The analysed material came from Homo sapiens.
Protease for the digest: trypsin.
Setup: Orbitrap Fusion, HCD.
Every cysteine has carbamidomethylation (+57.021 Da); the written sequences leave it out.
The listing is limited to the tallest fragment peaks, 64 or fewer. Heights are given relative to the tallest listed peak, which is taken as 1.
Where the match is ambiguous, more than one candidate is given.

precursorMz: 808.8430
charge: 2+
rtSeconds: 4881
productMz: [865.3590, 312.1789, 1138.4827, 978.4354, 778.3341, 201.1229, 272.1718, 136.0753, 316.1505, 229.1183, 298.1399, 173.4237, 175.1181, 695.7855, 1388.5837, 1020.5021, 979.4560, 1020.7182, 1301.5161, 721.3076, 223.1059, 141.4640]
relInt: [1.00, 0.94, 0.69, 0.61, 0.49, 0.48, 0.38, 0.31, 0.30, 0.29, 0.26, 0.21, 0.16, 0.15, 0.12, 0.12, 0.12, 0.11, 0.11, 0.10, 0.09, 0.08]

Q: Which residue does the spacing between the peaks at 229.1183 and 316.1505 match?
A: The residue matching the gap of 87.0322 is serine (S), residue mass 87.0320.

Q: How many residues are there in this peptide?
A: Length: 13 residues.

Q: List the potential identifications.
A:
1. DLSYCLSGMYDHR	0.99

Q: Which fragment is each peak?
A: y7 865.3590, y2 312.1789, y9 1138.4827, y8 978.4354, y6 778.3341, a2 201.1229, imm(Y) 136.0753, b3 316.1505, b2 229.1183, b3-H2O 298.1399, y1 175.1181, y11 1388.5837, y10 1301.5161, y5 721.3076

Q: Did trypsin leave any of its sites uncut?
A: Missed cleavages: none.

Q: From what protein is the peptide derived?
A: Heterogeneous nuclear ribonucleoprotein F (HNRNPF, P52597), residues 263 to 275.

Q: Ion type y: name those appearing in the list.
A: y1, y2, y5, y6, y7, y8, y9, y10 and y11.

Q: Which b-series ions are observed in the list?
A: b2 and b3.